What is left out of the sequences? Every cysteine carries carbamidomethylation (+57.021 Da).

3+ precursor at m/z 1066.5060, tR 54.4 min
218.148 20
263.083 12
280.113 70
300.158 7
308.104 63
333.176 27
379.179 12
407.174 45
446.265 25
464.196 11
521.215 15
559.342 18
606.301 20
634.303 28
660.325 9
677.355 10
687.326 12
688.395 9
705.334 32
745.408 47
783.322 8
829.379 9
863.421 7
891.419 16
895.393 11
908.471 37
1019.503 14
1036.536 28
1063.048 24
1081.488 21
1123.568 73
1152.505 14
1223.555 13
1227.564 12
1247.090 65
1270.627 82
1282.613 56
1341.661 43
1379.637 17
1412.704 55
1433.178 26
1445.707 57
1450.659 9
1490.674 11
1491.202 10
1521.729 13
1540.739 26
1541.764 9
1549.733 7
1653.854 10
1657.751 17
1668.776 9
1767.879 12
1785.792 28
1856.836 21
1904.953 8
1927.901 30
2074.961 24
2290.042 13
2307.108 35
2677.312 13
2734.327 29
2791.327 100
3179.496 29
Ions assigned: 2791.327 = y_26; 1270.627 = y_11; 1123.568 = y_10; 280.113 = a_2; 1247.090 = y_22^2; 308.104 = b_2; 1445.707 = y_27^2; 1282.613 = y_23^2; 1412.704 = y_13; 745.408 = y_7; 407.174 = b_3; 1341.661 = y_12; 908.471 = y_8; 2307.108 = y_21; 705.334 = b_7; 1927.901 = b_18; 2734.327 = y_25; 634.303 = b_6; 1785.792 = b_16; 1036.536 = y_9; 333.176 = y_3; 1540.739 = y_14; 1433.178 = b_26^2; 446.265 = y_4; 2074.961 = b_19; 1856.836 = b_17; 1081.488 = b_20^2; 218.148 = y_2; 559.342 = y_5; 1657.751 = b_15; 891.419 = b_8; 521.215 = b_5; 1019.503 = y_9-NH3; 2290.042 = b_21; 2677.312 = y_24; 687.326 = b_7-H2O; 379.179 = a_3; 1767.879 = y_16; 464.196 = b_4; 1490.674 = b_27^2; 1653.854 = y_15; 829.379 = b_15^2; 688.395 = y_6; 1904.953 = y_17; 863.421 = a_8; 300.158 = int GEI
Proposed peptide: CFVGGLAWATDDHNLQAAFSQYGEILDAK
Match confidence: 0.99
PTMs: only the fixed ones
Calculated mass: 3196.4924 Da
Precursor error: +1.2 ppm
Backbone bonds with an ion: 23 of 28
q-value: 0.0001
Precursor neutral mass: 3196.496 Da

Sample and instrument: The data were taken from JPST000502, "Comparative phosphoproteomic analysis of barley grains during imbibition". Proteolysis was carried out with trypsin. What were the spectra measured on? TripleTOF 5600.